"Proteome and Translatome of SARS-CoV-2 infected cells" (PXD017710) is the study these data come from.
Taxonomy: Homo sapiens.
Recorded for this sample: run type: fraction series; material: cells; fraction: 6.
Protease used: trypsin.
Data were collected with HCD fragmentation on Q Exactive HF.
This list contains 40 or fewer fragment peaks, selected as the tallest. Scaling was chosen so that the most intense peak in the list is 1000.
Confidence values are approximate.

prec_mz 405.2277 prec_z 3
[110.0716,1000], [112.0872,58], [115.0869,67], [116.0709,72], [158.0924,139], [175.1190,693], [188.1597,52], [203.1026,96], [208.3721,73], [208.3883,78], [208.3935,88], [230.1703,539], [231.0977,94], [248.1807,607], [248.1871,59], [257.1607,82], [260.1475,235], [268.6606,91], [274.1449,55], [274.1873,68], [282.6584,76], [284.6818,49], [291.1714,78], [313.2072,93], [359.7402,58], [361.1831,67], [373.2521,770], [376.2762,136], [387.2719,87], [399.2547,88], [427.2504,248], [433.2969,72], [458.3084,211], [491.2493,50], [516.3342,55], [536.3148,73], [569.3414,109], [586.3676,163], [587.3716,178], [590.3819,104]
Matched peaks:
* 175.1190 = y1
* 274.1873 = y2
* 387.2719 = y3
* 458.3084 = y4
* 586.3676 = y5
* 491.2493 = b2
* 158.0924 = y1-NH3
* 257.1607 = y2-NH3
* 569.3414 = y5-NH3
* 427.2504 = b2-CH4SO
* 110.0716 = Imm-H
* 112.0872 = Imm-R-NH3
* 230.1703 = whole tag
First choice: (tmt)-M(ox)NHQALVR 0.99
PTMs: a TMT 6/10/11-plex tag on the N-terminus and oxidation on M1; Chemical formula: C48[13C]4H89N16[15N]O14S; Theoretical neutral mass: 1212.6600 Da; Matched intensity: 49%; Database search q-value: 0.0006; Protein: Golgi-resident adenosine 3',5'-bisphosphate 3'-phosphatase (BPNT2, Q9NX62); Order taken from the database: M1-N2